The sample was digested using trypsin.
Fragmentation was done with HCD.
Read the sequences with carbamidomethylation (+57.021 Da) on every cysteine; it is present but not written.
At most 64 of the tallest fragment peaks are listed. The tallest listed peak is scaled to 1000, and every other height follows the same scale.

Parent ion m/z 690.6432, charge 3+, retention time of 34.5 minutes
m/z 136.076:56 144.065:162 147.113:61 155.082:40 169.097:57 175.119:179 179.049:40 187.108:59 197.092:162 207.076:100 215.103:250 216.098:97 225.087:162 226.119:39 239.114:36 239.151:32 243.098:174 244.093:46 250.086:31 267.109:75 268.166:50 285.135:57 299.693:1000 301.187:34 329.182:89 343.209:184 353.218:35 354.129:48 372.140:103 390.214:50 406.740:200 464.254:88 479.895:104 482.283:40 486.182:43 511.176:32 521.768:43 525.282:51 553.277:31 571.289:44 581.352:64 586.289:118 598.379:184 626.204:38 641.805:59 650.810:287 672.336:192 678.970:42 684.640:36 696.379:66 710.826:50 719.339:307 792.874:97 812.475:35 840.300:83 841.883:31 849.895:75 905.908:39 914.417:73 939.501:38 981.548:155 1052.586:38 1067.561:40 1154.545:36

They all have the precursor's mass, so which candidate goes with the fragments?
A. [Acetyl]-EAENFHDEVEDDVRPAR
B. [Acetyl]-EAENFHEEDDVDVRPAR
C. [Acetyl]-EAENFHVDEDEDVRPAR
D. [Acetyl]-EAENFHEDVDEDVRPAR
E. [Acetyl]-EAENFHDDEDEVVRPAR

[Acetyl]-EAENFHEEDDVDVRPAR, choice B. Per candidate, the matched b and y ions number 12 for A, 17 for B, 12 for C, 13 for D and 12 for E.

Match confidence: almost certain, 99%
Fragment annotation: 299.693 is y5++ | 719.339 is y12++ | 650.810 is y11++ | 215.103 is a2+ | 406.740 is y7++ | 343.209 is y3+ | 598.379 is y5+ | 175.119 is y1+ | 243.098 is b2+ | 225.087 is b2-H2O+ | 144.065 is a1+ | 586.289 is y10++ | 372.140 is b3+ | 792.874 is y13++ | 216.098 is int. EN-CO | 464.254 is y8++ | 267.109 is int. HE | 849.895 is y14++ | 914.417 is y15++ | 696.379 is y6-NH3+ | 581.352 is y5-NH3+ | 641.805 is y11-H2O++ | 169.097 is int. PA | 285.135 is int. FH | 710.826 is y12-NH3++ | 354.129 is b3-H2O+ | 244.093 is int. EN | 486.182 is b4+ | 521.768 is y9++ | 482.283 is y4-NH3+ | 905.908 is y15-NH3++ | 684.640 is parent-H2O+++ | 1154.545 is y10-NH3+ | 239.114 is int. HE-CO | 812.475 is y7+ | 511.176 is int. HEED